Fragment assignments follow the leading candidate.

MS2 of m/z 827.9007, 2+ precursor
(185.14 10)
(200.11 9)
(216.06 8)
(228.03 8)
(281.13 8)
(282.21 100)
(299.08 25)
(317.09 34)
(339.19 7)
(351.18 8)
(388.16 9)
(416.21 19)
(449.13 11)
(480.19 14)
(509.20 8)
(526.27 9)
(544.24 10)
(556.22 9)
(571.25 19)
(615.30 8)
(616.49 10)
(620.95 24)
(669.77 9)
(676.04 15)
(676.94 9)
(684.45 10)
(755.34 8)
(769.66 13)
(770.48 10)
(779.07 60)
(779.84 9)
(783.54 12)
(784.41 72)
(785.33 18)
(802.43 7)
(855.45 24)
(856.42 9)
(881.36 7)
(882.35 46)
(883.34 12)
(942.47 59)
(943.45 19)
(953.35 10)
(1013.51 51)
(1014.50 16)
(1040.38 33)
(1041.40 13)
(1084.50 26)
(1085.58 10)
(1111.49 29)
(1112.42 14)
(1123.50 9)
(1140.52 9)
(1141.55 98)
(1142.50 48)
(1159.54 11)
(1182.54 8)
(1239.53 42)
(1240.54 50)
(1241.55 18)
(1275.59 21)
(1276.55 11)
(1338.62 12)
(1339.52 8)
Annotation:
y1: 185.14
y2: 282.21
y3: 449.13
y6: 785.33
y7: 882.35
y8: 953.35
y9: 1040.38
y10: 1111.49
y10++: 556.22
y11: 1182.54
y12: 1239.53
y13: 1338.62
y13++: 669.77
b3: 317.09
b4: 416.21
b6: 544.24
b7: 615.30
y3-H3PO4: 351.18
y4-H3PO4: 480.19
y7-H3PO4: 784.41
y8-H3PO4: 855.45
y9-H3PO4: 942.47
y10-H3PO4: 1013.51
y11-H3PO4: 1084.50
y12-H3PO4: 1141.55
y12-H3PO4++: 571.25
y13-H3PO4: 1240.54
b3-H2O: 299.08
b6-H2O: 526.27
b9-H2O: 755.34
b14-H3PO4: 1275.59
a4: 388.16
precursor-H3PO4++: 779.07
y8-H3PO4 iso1: 856.42
y7 iso1: 883.34
y9-H3PO4 iso1: 943.45
y10-H3PO4 iso1: 1014.50
y9 iso1: 1041.40
y11-H3PO4 iso1: 1085.58
y10 iso1: 1112.42
y12-H3PO4 iso1: 1142.50
y13-H3PO4 iso1: 1241.55
b14-H3PO4 iso1: 1276.55
y13 iso1: 1339.52
Peptide: TSQVGAASAPAK(+8)ES(ph)PR(+10) (0.99)
Modifications: a heavy SILAC label on K12, phosphorylation on S14 and a heavy SILAC label on R16; Molecular formula: C52[13C]12H110N15[15N]6O27P; Theoretical neutral mass: 1653.7842 Da; Share of listed intensity explained: 85%; Backbone bonds with an ion: 11 of 15; Source protein: Treacle protein (TCOF1, Q13428); Location: 368-383; Residues the ladder does not order: T1-Q3, A11-E13

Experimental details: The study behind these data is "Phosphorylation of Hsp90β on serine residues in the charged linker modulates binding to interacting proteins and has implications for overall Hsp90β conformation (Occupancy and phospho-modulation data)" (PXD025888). Species of origin: Homo sapiens. What were the spectra measured on? Orbitrap Fusion. Fragment m/z values are accurate only to about 0.5.